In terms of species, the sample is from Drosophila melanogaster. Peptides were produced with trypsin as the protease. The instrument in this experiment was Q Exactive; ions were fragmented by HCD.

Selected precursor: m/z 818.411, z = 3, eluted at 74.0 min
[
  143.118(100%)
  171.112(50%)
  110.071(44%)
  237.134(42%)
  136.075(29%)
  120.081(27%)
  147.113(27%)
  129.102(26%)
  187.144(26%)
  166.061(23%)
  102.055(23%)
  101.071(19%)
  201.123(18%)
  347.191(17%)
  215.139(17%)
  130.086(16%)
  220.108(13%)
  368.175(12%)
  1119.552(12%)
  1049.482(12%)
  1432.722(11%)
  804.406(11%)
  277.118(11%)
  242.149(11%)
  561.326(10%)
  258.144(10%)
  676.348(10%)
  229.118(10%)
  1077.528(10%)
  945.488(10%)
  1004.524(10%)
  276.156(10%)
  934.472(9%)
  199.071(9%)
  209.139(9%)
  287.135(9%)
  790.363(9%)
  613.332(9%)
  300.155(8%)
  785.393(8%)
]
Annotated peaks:
147.113,y1
276.156,y2
347.191,y3
561.326,y5
676.348,y6
804.406,y7
1004.524,y9
1119.552,y10
1432.722,y13
785.393,y14^2
934.472,y17^2
1077.528,y20^2
171.112,b2
300.155,b3
129.102,y1-H2O
130.086,y1-NH3
258.144,y2-H2O
143.118,a2
187.144,int. TL-CO
201.123,int. SL
215.139,int. TL
229.118,int. ID
242.149,int. LQ
287.135,int. SAQ
101.071,Imm-Q
102.055,Imm-E
110.071,Imm-H
Peptide: GLESAQANLHAEIDSLQDTLAEK [firm]
Modifications: none
Theoretical neutral mass: 2452.2082 Da
Cleavages seen: 13 of 22
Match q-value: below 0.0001
Organism: Drosophila melanogaster
Neutral mass: 2452.211 Da
Order not shown by the fragments: G1-L2, S4-Q6, A7-L9, A11-I13, S15-L16, T19-L20